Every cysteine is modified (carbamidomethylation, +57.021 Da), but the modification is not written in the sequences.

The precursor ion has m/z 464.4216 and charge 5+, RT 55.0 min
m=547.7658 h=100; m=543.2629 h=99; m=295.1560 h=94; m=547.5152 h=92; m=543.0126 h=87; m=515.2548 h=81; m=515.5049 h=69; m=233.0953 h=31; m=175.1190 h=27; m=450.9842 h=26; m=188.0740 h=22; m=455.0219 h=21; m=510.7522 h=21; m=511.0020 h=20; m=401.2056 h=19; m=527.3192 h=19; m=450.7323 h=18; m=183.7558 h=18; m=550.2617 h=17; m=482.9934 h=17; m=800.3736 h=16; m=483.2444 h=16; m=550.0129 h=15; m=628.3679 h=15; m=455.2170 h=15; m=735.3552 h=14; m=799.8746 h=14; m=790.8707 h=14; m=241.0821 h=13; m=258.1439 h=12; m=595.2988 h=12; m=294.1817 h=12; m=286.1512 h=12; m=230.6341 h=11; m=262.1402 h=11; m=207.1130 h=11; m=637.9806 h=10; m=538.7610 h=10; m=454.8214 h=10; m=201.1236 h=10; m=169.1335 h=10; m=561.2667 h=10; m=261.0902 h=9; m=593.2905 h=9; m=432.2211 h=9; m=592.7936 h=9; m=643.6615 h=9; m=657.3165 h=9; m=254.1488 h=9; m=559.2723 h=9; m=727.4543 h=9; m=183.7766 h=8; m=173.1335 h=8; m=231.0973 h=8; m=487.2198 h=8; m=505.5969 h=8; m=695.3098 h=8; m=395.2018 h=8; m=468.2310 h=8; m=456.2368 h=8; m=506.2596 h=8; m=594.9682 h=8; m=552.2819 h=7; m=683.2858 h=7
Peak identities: y1 +R 175.1190; y3 2+ +RE 230.6341; y4 2+ +E 295.1560; y6 2+ +AE 395.2018; y9 3+ +QQR 401.2056; y12 3+ +LAE 505.5969; y15 3+ +EER 643.6615; b2 +ME 261.0902; y2-H2O 286.1512; y9-NH3 2+ 592.7936; y10-NH3 2+ 657.3165; a2 233.0953; y9-NH3 2+ isotope 593.2905
Best candidate: MEEEERLAEQQRAEERER
Estimated probability: 0.90
Alternatives: -
Modifications: none

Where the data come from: The sample analysed here came from Homo sapiens. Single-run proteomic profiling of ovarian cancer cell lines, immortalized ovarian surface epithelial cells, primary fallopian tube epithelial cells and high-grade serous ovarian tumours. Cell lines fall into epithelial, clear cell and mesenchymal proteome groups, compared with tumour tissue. Sample details: material: high-grade serous ovarian tumour tissue; clinical group: high-grade serous ovarian cancer. Digestion protease: trypsin. The peptide ions were fragmented by HCD.